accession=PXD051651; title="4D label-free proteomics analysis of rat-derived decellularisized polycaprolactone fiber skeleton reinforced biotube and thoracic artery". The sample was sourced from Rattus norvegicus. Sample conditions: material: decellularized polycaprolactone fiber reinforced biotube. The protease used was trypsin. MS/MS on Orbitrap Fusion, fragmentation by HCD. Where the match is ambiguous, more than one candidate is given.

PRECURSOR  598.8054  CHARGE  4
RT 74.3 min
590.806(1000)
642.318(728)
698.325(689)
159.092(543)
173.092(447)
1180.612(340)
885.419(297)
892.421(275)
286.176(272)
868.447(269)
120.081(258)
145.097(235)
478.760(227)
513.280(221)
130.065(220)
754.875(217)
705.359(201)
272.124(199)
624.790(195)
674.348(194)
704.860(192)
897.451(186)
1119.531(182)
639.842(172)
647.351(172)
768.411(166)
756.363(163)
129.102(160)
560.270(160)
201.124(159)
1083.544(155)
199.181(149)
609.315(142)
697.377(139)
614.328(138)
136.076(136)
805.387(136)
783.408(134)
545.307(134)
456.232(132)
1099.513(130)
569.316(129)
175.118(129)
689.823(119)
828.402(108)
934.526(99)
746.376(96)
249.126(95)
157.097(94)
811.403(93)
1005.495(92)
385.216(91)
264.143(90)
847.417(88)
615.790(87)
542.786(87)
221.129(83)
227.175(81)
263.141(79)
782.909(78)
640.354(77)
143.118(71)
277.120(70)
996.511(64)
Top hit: RIDGAEWGVDLPSVEAQLGSHR
Match probability: 99%
Other contenders: nothing close
Modified residues: none; Elemental formula: C103H162N32O34; Mass error: -0.3 ppm; Bonds covered: 16 of 21; Source protein: Plectin (Plec, P30427); Organism: Rattus norvegicus; Measured neutral mass: 2391.192 Da
Assigned peaks: 590.81 [y11^2+], 642.32 [b6], 159.09 [imm. W], 1180.61 [y11], 885.42 [b8], 513.28 [b5], 705.36 [y13^2+ iso1], 272.12 [GVD internal], 704.86 [y13^2+], 897.45 [y8], 647.35 [y12^2+], 768.41 [y7], 129.10 [GV-28 internal], 1083.54 [y10], 697.38 [y6], 614.33 [a6], 783.41 [y15^2+ iso1], 456.23 [y4], 1099.51 [b10], 569.32 [y5], 175.12 [y1], 828.40 [b7], 157.10 [GV internal], 385.22 [b3], 782.91 [y15^2+], 996.51 [y9]